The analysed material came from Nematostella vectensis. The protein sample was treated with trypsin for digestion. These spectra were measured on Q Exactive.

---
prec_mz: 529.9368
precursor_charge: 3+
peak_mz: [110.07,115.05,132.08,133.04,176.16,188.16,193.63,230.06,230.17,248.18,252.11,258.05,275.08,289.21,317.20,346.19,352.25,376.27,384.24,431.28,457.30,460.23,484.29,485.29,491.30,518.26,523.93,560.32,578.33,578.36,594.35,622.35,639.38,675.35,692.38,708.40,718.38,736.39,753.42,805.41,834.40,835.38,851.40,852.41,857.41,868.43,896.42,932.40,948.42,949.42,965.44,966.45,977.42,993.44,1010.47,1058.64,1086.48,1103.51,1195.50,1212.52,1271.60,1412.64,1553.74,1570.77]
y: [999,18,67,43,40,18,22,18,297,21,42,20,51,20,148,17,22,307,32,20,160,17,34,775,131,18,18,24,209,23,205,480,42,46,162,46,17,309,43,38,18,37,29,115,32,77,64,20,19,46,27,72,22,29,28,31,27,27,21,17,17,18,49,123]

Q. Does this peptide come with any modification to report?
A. Yes. To be listed: a TMT 6/10/11-plex tag on the N-terminus, carbamidomethylation on C6 and a TMT 6/10/11-plex tag on K10.

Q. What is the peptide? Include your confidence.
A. (tmt)-SPAHNC(cam)NSDK(tmt) - near certain, 99%

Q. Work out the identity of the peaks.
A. 110.07 [imm(H)]; 133.04 [imm(C(cam))]; 230.17 [whole tag]; 252.11 [internal HN]; 275.08 [internal NC(cam)]; 289.21 [a1]; 317.20 [b1]; 376.27 [y1]; 457.30 [a3]; 485.29 [b3]; 491.30 [y2]; 523.93 [precursor-H2O^3]; 560.32 [y3-H2O]; 578.33 [y3]; 594.35 [a4]; 622.35 [b4]; 675.35 [y4-NH3]; 692.38 [y4]; 708.40 [a5]; 718.38 [b5-H2O]; 736.39 [b5]; 834.40 [y5-H2O]; 835.38 [y5-NH3]; 852.41 [y5]; 868.43 [a6]; 896.42 [b6]; 949.42 [y6-NH3]; 966.45 [y6]; 993.44 [b7-NH3]; 1010.47 [b7]; 1086.48 [y7-NH3]; 1103.51 [y7]; 1195.50 [b9-NH3]; 1212.52 [b9]; 1271.60 [y9]

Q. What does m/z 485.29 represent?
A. The peak at m/z 485.29 is b3: the first 3 residues (SPA), charge 1+.